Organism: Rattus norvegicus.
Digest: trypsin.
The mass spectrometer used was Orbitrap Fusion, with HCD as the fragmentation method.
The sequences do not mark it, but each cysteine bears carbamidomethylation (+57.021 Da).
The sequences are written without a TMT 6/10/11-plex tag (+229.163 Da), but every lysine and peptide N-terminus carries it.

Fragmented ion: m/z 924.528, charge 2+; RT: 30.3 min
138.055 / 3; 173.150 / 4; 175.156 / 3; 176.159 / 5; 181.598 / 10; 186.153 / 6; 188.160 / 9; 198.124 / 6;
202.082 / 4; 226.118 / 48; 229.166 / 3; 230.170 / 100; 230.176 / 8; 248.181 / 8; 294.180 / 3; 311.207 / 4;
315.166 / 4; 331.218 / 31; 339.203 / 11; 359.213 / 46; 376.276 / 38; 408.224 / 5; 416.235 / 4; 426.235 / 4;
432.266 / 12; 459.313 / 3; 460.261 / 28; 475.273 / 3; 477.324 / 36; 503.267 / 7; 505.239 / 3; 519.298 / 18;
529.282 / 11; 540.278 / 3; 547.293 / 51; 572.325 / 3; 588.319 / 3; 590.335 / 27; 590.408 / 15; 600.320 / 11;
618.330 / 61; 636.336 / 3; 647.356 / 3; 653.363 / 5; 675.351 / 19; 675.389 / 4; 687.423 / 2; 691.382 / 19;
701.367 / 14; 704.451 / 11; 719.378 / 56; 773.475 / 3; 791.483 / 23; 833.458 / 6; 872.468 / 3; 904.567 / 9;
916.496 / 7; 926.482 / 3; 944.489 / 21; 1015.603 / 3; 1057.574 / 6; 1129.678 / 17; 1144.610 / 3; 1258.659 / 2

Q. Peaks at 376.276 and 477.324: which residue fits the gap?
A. Here the gap is 101.048, a match for threonine (T) with its residue mass of 101.048.

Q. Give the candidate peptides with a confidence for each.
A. ETSATPQISNLTK (0.99)

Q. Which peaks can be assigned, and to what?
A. 198.12 = internal-PQ-CO; 202.08 = internal-SN; 226.12 = internal-PQ; 230.17 = intact tag; 315.17 = internal-ISN; 331.22 = a1+; 339.20 = internal-PQI; 359.21 = b1+; 376.28 = y1+; 426.24 = internal-PQIS; 432.27 = a2+; 459.31 = y2-H2O+; 460.26 = b2+; 477.32 = y2+; 519.30 = a3+; 529.28 = b3-H2O+; 540.28 = internal-PQISN; 547.29 = b3+; 590.34 = a4+; 590.41 = y3+; 600.32 = b4-H2O+; 618.33 = b4+; 653.36 = internal-PQISNL; 687.42 = y4-NH3+; 691.38 = a5+; 701.37 = b5-H2O+; 704.45 = y4+; 719.38 = b5+; 773.48 = y5-H2O+; 791.48 = y5+; 904.57 = y6+; 916.50 = a7+; 926.48 = b7-H2O+; 944.49 = b7+; 1015.60 = y7-NH3+; 1057.57 = b8+; 1129.68 = y8+; 1144.61 = b9+; 1258.66 = b10+

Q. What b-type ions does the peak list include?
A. b1, b2, b3, b4, b5, b7, b8, b9 and b10.

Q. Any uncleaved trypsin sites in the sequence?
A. There are none.

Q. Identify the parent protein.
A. CAP-Gly domain-containing linker protein 1 (Clip1, Q9JK25), residues 177 to 189; it is shared, with other genes numbering 1.

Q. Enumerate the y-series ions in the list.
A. y1, y2, y3, y4, y5, y6 and y8.